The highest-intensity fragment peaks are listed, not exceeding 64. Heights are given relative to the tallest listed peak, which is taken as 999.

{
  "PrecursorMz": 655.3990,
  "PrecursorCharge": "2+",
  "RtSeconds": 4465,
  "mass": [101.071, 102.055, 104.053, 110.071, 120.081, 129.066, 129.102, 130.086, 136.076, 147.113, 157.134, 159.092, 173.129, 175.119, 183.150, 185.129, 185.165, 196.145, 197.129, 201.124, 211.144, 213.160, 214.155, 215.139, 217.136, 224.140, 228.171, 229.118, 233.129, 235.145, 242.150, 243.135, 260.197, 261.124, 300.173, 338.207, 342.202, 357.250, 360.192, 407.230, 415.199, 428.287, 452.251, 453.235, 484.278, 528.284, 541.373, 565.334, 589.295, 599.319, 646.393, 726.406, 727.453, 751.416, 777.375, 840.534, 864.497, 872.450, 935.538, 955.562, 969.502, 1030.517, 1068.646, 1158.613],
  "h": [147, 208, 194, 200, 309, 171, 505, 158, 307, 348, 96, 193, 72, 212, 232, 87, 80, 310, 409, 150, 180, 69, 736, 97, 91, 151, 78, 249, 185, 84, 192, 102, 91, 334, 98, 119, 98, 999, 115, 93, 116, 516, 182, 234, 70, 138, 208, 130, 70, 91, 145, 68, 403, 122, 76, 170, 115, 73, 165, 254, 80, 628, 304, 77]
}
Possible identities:
- QILDIWLAPLK, probability 99%
Modifications: none
Monoisotopic mass: 1308.7806 Da
Precursor error: +2.2 ppm
Backbone bonds with an ion: 9 of 10
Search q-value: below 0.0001
Annotation: 147.113 is y1 | 260.197 is y2 | 357.250 is y3 | 428.287 is y4 | 541.373 is y5 | 727.453 is y6 | 840.534 is y7 | 955.562 is y8 | 1068.646 is y9 | 242.150 is b2 | 129.102 is y1-H2O | 130.086 is y1-NH3 | 224.140 is b2-H2O | 338.207 is b3-NH3 | 452.251 is b4-H2O | 453.235 is b4-NH3 | 565.334 is b5-H2O | 751.416 is b6-H2O | 864.497 is b7-H2O | 935.538 is b8-H2O | 101.071 is a1 | 214.155 is a2 | 646.393 is parent-H2O^2+ | 157.134 is int. LA-CO | 183.150 is int. PL-CO | 185.129 is int. LA | 201.124 is int. LD-CO | 211.144 is int. PL | 229.118 is int. LD | 300.173 is int. IW | 342.202 is int. ILD | 415.199 is int. DIW | 528.284 is int. LDIW | 159.092 is imm. W

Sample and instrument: The digest was prepared with trypsin. Fragment ions were generated by HCD.